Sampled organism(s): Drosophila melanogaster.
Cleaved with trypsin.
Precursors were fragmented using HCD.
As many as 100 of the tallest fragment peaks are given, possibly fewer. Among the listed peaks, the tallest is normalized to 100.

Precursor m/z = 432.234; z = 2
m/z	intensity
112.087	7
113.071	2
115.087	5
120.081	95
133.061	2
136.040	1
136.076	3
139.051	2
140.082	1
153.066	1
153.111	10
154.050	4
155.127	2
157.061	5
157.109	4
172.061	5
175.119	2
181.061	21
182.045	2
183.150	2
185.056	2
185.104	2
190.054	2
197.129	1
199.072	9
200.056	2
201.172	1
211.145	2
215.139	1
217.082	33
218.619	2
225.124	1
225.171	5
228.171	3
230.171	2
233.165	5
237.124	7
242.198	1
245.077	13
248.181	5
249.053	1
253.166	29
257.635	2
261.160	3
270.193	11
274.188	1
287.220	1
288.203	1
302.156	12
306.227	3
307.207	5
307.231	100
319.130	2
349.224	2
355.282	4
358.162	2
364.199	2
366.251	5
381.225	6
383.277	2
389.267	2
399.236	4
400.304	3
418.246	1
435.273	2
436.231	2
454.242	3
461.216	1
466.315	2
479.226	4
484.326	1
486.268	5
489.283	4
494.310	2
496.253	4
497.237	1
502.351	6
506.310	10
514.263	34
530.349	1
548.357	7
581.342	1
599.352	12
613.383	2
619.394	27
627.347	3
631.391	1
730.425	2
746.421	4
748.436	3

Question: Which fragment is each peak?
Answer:
m/z 120.081: F immonium
m/z 514.263: b4+
m/z 217.082: a2+
m/z 619.394: y5+
m/z 245.077: b2+
m/z 599.352: a5+
m/z 506.310: y4+
m/z 112.087: R-NH3 immonium
m/z 237.124: y2+
m/z 381.225: int(ELR-H2O)
m/z 486.268: a4+
m/z 399.236: int(ELR)
m/z 489.283: y4-NH3+
m/z 496.253: b4-H2O+
m/z 627.347: b5+
m/z 748.436: y6+
m/z 383.277: int(LRL)
m/z 257.635: b4++
m/z 730.425: y6-H2O+
m/z 358.162: b3+
m/z 497.237: b4-NH3+
m/z 530.349: int(LRLF)

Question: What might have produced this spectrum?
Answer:
* DELRLFA - very likely

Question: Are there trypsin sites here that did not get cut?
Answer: 1: after R4.

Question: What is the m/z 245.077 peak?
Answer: Identity of m/z 245.077: b2+ - the first 2 residues (DE), charge 1+.

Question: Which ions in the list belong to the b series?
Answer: b2, b3, b4 and b5.